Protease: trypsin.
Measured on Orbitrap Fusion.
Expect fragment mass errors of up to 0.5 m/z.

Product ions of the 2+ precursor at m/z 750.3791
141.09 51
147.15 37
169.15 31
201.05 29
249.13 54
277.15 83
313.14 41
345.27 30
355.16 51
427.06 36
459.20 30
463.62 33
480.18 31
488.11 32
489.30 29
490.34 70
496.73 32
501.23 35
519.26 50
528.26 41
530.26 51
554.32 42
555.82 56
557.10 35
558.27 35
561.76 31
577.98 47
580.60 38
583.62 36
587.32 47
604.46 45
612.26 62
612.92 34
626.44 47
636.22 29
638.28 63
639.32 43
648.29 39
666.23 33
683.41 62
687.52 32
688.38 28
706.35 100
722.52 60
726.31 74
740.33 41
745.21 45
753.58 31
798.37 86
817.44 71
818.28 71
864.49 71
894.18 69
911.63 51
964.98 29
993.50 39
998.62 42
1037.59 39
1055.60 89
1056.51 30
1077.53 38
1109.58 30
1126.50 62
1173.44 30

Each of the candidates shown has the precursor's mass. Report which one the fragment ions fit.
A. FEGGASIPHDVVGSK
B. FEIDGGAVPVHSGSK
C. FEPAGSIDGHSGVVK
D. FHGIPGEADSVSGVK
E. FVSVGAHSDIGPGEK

(C)

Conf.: 99%
Peak assignments: [(147.15, "y1"), (249.13, "a2"), (277.15, "b2"), (345.27, "y3"), (489.30, "y5"), (626.44, "y6"), (683.41, "y7"), (798.37, "y8"), (817.44, "b8"), (911.63, "y9"), (993.50, "b10-H2O"), (998.62, "y10"), (1055.60, "y11"), (1056.51, "y11 isotope"), (1126.50, "y12")]